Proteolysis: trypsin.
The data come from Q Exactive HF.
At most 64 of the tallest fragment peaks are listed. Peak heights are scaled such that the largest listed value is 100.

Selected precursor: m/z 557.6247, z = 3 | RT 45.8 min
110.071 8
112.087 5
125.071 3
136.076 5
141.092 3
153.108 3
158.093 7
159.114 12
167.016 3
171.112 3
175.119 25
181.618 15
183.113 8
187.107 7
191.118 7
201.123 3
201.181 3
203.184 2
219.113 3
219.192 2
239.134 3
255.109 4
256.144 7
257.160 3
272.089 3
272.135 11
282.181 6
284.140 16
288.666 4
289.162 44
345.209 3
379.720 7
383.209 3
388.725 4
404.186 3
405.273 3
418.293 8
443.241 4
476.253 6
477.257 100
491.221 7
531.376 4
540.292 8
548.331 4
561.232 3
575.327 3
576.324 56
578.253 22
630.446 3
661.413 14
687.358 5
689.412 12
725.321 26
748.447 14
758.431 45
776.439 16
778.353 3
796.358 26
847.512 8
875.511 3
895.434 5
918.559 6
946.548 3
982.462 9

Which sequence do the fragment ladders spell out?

The precursor at m/z 557.6247 with charge 3+ has a neutral mass of 1669.852 Da.

y series, read from the C-terminus, starting from water plus a proton (19.018):
y1 175.119: +156.101 = R
y2 289.162: +114.043 = N
y3 404.186: +115.024 = D
y4 491.221: +87.035 = S
y5 578.253: +87.032 = S
y6 725.321: +147.068 = F
y7 796.358: +71.037 = A
y8 895.434: +99.076 = V
y9 982.462: +87.028 = S
End of the y ladder to MH+: 688.40 = an unassigned stretch

Starting from a proton (1.007), the b series reads from the N-terminus:
b1 477.257: +476.250 = D(+57.02) with the terminal +304.21
b2 576.324: +99.067 = V
b3 689.412: +113.088 = L/I
b4 776.439: +87.027 = S
b5 875.511: +99.072 = V
b6 946.548: +71.037 = A

Matched to [iTRAQ8plex]-D[Carbamidomethyl]VLSVAFSSDNR, 1669.858 Da calc. Telling L from I takes more than these masses.

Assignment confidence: 0.90
Matched peaks: 112.087 imm R-17 | 158.093 y1-17 | 159.114 int. SV-28 | 171.112 int. VA | 175.119 y1 | 183.113 int. LS-18 | 187.107 int. SV | 191.118 int. AF-28 | 201.123 int. LS | 219.113 int. AF | 272.135 y2-17 | 289.162 y2 | 404.186 y3 | 477.257 b1 | 491.221 y4 | 548.331 a2 | 561.232 y5-17 | 576.324 b2 | 578.253 y5 | 661.413 a3 | 689.412 b3 | 725.321 y6 | 748.447 a4 | 758.431 b4-18 | 776.439 b4 | 778.353 y7-18 | 796.358 y7 | 875.511 b5 | 895.434 y8 | 918.559 a6 | 946.548 b6 | 982.462 y9